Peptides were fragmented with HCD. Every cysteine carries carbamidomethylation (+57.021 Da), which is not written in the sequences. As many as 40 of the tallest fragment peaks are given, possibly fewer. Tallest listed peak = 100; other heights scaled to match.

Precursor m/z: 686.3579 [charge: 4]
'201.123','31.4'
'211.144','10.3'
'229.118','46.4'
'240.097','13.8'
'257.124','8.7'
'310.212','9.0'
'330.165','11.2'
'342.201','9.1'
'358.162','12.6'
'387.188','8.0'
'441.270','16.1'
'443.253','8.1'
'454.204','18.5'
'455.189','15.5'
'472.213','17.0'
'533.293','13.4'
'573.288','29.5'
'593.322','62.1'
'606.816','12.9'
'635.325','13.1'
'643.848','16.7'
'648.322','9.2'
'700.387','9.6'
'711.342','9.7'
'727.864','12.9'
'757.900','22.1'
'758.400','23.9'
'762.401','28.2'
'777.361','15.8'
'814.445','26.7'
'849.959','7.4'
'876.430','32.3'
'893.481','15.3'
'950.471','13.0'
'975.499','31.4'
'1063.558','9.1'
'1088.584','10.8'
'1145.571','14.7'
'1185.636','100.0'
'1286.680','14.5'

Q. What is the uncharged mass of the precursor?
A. Evaluating 4 × (m/z − 1.00728) gives 2741.402 Da.

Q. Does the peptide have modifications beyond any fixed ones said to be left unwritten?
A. No, there is none to report.

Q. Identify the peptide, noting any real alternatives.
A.
  DVEKVEEKSAIDLTPIVVEDKEEK - 0.90

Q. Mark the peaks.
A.
533.293	y4
648.322	y5 +D
777.361	y6 +E
876.430	y7 +V
975.499	y8 +V
1088.584	y9 +I
1185.636	y10 +P
593.322	y10²⁺
1286.680	y11 +T
643.848	y11²⁺
700.387	y12²⁺ +L
757.900	y13²⁺ +D
814.445	y14²⁺ +I
849.959	y15²⁺ +A
893.481	y16²⁺ +S
387.188	y3-H2O
201.123	int(VE-CO)
211.144	int(PI)
229.118	int(VE)
310.212	int(PIV)
330.165	int(DLT)
342.201	int(IDL)
358.162	int(VEE)
441.270	int(IVVE)
443.253	int(IDLT)
758.400	y13²⁺ 13C